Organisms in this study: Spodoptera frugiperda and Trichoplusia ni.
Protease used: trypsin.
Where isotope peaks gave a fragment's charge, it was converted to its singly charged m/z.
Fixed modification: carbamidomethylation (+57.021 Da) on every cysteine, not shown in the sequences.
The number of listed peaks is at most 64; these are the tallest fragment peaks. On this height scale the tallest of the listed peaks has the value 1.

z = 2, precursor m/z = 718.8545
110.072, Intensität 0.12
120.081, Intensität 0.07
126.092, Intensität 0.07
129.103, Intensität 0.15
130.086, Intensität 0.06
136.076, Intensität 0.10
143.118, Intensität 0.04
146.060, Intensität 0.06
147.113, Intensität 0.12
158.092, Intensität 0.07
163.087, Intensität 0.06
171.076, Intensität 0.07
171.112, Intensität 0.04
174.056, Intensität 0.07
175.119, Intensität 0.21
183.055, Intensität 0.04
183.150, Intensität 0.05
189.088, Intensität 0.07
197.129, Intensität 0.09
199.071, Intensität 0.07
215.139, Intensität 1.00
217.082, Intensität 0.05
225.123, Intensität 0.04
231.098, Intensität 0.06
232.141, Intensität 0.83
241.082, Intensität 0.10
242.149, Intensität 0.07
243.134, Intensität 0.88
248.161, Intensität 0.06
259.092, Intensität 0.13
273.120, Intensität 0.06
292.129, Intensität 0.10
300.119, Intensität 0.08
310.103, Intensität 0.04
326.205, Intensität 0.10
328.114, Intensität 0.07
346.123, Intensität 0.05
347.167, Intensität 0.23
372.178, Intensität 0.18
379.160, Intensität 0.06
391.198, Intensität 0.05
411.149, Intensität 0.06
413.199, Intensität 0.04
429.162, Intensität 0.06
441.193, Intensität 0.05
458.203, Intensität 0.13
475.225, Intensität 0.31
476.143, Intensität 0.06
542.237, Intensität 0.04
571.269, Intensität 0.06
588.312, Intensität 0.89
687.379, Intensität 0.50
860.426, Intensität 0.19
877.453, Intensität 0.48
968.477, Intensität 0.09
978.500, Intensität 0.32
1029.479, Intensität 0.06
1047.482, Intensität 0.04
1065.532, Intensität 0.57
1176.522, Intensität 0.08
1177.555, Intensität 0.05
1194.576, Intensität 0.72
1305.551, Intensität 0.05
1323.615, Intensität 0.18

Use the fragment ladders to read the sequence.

The precursor, m/z 718.8545 with charge state 2+, has neutral mass 1435.694 Da.

y ions in order from the C-terminus, measured from water plus a proton (19.018):
y1 175.119: +156.101 = R
y2 232.141: +57.022 = G
y3 347.167: +115.026 = D
y4 475.225: +128.058 = Q
y5 588.312: +113.087 = L/I
y6 687.379: +99.067 = V
y7 877.453: +190.074 = W(+3.99)
y8 978.500: +101.047 = T
y9 1065.532: +87.032 = S
y10 1194.576: +129.044 = E
y11 1323.615: +129.039 = E
Beyond the last y ion, up to the whole peptide (MH+): 113.09 = L/I

b ladder as read from the N-terminus, with a proton (1.007) as the base:
b2 243.134: +242.127 = tentatively E + L/I, or K + N, order unknown
b3 372.178: +129.044 = E

The matched peptide reads IEESTW[Trp->Kynurenin]VLQDGR and has a calculated mass of 1435.694 Da. Caveat: nothing in these steps tells L from I.

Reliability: high, 90%
Peaks accounted for: 215.139 = a2, 588.312 = y5, 243.134 = b2, 232.141 = y2, 1194.576 = y10, 1065.532 = y9, 687.379 = y6, 877.453 = y7, 978.500 = y8, 475.225 = y4, 347.167 = y3, 175.119 = y1, 860.426 = y7-17, 372.178 = b3, 1323.615 = y11, 259.092 = internal EE, 458.203 = y4-17, 292.129 = internal TW[Trp->Kynurenin], 241.082 = internal EE-18, 171.076 = internal ST-18, 242.149 = internal LQ, 189.088 = internal ST, 158.092 = y1-17, 328.114 = internal EES-18, 199.071 = internal ES-18, 231.098 = internal EE-28, 379.160 = internal STW[Trp->Kynurenin], 1177.555 = y10-17, 391.198 = internal TW[Trp->Kynurenin]V, 346.123 = internal EES, 217.082 = internal ES, 225.123 = b2-18